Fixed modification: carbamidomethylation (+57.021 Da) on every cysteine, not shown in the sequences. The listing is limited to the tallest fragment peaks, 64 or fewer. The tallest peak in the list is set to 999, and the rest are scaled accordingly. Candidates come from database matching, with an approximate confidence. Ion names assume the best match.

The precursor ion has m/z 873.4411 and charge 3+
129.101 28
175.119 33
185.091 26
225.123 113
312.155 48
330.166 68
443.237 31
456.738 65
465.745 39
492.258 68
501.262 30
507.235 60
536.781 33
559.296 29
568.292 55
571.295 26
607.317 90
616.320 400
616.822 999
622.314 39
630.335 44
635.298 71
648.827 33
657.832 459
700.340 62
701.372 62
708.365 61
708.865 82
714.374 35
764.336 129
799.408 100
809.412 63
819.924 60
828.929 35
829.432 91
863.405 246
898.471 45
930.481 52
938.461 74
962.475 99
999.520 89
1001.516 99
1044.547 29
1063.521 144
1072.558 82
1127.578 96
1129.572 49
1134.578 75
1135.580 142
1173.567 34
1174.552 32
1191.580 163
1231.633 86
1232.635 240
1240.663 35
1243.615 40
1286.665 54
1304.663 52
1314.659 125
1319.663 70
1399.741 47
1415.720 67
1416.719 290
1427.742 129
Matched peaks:
175.119: y1 +R
507.235: y4 +GM[Oxidation]Q
635.298: y5 +Q
764.336: y6 +E
863.405: y7 +V
962.475: y8 +V
1063.521: y9 +T
1191.580: y10 +Q
1304.663: y11 +I
809.412: y15 2+
559.296: b5
630.335: b6 +A
701.372: b7 +A
829.432: b8 +Q
930.481: b9 +T
465.745: b9 2+
1001.516: b10 +A
501.262: b10 2+
1072.558: b11 +A
536.781: b11 2+
1129.572: b12 +G
1243.615: b13 +N
622.314: b13 2+
1314.659: b14 +A
657.832: b14 2+
1427.742: b15 +I
714.374: b15 2+
828.929: b17 2+ +QT
443.237: y4-CH4SO
571.295: y5-CH4SO
700.340: y6-CH4SO
799.408: y7-CH4SO
898.471: y8-CH4SO
999.520: y9-CH4SO
1127.578: y10-CH4SO
1173.567: y10-H2O
1174.552: y10-NH3
1240.663: y11-CH4SO
1286.665: y11-H2O
456.738: b9-H2O 2+
492.258: b10-H2O 2+
648.827: b14-H2O 2+
819.924: b17-H2O 2+
1399.741: a15
Leading candidate: RGTPFAAQTAAGNAIQTVVEQGM[Oxidation]QR (confidence 99%)
Modified residues: oxidation on M23; Formula: C109H180N36O37S; Monoisotopic mass: 2617.3031 Da; Precursor mass error: -0.6 ppm; Matched intensity: 53%; Measured neutral mass: 2617.301 Da; Order taken from the database: R1-F5, G22-Q24

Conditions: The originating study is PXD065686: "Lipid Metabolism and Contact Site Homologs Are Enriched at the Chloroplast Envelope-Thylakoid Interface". The sample is from Lathyrus oleraceus. Proteolysis was carried out with trypsin. Measurements were performed with Orbitrap Eclipse as the instrument.